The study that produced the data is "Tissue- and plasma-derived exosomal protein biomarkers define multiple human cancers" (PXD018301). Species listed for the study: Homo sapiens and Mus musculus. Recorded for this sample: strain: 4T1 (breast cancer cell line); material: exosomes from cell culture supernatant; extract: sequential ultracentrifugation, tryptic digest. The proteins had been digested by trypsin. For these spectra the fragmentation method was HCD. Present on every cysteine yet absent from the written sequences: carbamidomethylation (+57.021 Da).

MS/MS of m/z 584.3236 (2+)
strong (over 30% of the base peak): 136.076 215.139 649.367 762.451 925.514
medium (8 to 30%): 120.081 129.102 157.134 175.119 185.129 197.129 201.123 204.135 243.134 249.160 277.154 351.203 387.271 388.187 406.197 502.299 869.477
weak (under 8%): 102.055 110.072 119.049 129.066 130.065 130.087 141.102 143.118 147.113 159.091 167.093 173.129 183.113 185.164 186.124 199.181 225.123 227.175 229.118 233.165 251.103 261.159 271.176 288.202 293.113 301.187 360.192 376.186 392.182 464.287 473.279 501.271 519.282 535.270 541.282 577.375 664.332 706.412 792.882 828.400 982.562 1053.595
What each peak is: 175.119 -> y1 +R; 288.202 -> y2 +L; 387.271 -> y3 +V; 502.299 -> y4 +D; 649.367 -> y5 +F; 762.451 -> y6 +L; 925.514 -> y7 +Y; 243.134 -> b2 +EL; 406.197 -> b3 +Y; 519.282 -> b4 +L; 271.176 -> y2-17; 225.123 -> b2-18; 388.187 -> b3-18; 501.271 -> b4-18; 102.055 -> a1; 215.139 -> a2; 233.165 -> int. LF-28; 249.160 -> int. LY-28; 261.159 -> int. LF; 277.154 -> int. LY; 376.186 -> int. LFD; 120.081 -> F immonium; 136.076 -> Y immonium
Interpretation: ELYLFDVLR
Confidence in the match: 99%
Chemical formula: C56H86N12O15; Calculated mass: 1166.6336 Da; Precursor mass error: -0.8 ppm; Bonds covered: 7 of 8